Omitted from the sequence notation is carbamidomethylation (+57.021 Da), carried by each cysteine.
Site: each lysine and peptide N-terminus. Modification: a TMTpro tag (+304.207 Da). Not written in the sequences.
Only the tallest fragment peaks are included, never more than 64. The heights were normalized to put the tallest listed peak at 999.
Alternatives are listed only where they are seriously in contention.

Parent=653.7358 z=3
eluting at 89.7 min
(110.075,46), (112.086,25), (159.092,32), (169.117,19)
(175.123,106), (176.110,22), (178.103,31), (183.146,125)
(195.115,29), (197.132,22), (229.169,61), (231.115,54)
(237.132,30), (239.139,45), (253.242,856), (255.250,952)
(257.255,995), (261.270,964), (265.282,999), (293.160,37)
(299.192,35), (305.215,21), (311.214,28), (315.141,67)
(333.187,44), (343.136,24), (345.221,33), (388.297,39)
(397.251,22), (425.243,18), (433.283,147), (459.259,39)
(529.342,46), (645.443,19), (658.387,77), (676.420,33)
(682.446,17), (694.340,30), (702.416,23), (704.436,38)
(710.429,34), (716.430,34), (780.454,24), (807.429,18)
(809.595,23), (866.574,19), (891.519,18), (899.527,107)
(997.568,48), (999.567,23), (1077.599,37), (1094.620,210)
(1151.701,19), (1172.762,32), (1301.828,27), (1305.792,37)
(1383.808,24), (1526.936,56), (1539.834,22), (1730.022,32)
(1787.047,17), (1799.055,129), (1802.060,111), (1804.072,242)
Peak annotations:
* 529.34 = y4
* 658.39 = y5 +E
* 997.57 = y8 +PLE
* 1094.62 = y9 +P
* 1526.94 = y10 +K
* 433.28 = b2^2 +QK
* 1172.76 = b5 +PPL
* 1301.83 = b6 +E
* 1077.60 = y9-NH3
* 112.09 = imm R-NH3
* 305.22 = intact tag
First choice: QKPPLEEQIIR
Est. probability: 90%
Elemental formula: C76[13C]14H153N19[15N]4O24 | Cleavages seen: 6 of 10 | Species: Cricetulus griseus | Neutral mass: 1958.186 Da

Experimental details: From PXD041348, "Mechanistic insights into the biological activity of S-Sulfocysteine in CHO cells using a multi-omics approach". The sample comes from Cricetulus griseus. Experimental condition: run type: fraction series; strain: CHO-K1 GS; material: cells; extract: tryptic peptides, high pH reversed-phase fraction; fraction: fraction 3. Proteolytic enzyme: trypsin. The measurements were made on timsTOF Pro.